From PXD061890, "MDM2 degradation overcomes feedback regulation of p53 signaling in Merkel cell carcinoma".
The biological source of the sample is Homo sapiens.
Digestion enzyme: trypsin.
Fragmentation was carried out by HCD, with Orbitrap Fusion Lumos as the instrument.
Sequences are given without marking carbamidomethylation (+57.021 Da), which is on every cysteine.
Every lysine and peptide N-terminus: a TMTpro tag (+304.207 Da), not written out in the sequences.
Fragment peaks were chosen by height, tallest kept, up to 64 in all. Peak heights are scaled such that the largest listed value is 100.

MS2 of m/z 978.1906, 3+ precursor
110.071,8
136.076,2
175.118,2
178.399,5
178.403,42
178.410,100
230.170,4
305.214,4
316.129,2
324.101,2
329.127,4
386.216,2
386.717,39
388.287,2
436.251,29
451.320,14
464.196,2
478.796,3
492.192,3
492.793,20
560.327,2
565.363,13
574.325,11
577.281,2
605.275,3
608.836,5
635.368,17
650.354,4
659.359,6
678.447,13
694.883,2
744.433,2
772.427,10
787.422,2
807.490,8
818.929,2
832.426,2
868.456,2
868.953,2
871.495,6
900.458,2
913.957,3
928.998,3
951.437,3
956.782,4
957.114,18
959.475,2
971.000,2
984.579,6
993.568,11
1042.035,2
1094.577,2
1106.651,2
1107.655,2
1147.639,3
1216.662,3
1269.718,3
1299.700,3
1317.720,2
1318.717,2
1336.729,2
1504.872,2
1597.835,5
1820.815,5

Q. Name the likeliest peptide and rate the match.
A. GSSVHVLYSTPACYLWELNK [0.99]

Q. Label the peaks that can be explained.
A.
b5^2 386.717
b6^2 436.251
b7^2 492.793
b4 635.368
y1 451.320
y2 565.363
y3 678.447
y5 993.568
b8^2 574.325
b5 772.427
immonium H 110.071
y4 807.490
b7 984.579
b6 871.495
b10-H2O^2 659.359
b9-H2O^2 608.836
y10 1597.835
internal-PAC 329.127
tag ion 305.214
b9-H2O 1216.662
internal-PACYL 605.275
b8 1147.639
internal-PACY 492.192
b14^2 913.957
y7 1269.718
b13^2 832.426
y6 13C 1107.655
y6 1106.651
b10-H2O 13C 1318.717
a5 744.433
immonium Y 136.076
internal-WE 316.129
internal-CY 324.101
b10-H2O 1317.720

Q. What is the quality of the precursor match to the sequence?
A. Theory gives m/z 978.1889; the error is then +1.7 ppm.

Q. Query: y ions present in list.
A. y1, y2, y3, y4, y5, y6, y7 and y10.

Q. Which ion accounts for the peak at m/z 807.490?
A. The peak at m/z 807.490 is the ion y4, which here means the last 4 residues (ELNK), charge 1+.